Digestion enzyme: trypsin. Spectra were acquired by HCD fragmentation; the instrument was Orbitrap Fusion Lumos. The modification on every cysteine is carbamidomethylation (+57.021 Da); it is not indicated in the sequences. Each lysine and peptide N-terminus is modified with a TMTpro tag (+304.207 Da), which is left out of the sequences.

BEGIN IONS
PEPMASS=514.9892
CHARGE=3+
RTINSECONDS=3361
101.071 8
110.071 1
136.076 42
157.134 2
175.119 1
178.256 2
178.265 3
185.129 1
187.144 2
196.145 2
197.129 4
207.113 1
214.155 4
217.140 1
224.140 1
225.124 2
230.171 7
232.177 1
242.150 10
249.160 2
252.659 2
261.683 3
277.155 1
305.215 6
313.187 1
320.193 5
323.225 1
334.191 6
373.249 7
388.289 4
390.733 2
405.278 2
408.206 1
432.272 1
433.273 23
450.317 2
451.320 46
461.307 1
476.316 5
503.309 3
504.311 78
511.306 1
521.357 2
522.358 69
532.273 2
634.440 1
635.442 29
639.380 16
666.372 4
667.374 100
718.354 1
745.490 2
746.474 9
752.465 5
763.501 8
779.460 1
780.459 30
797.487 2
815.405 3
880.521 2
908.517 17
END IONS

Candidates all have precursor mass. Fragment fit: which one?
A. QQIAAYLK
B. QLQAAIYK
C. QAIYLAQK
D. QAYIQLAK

Answer: D
The b and y ions that match come to 2 for A, 2 for B, 5 for C and 10 for D.

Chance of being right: 99%
Interpreted peaks: 667.37: b3 | 504.31: b2 | 522.36: y2 | 451.32: y1 | 136.08: imm. Y | 780.46: b4 | 635.44: y3 | 433.27: b1 | 908.52: b5 | 639.38: a3 | 242.15: IQ internal | 746.47: y4-NH3 | 101.07: imm. Q | 763.50: y4 | 305.22: tag ion | 476.32: a2 | 752.47: a4 | 214.16: IQ-CO internal | 261.68: y2++ | 157.13: LA-CO internal | 880.52: a5 | 249.16: YI-CO internal | 745.49: y4-H2O | 405.28: a1 | 277.16: YI internal | 313.19: QLA internal | 185.13: LA internal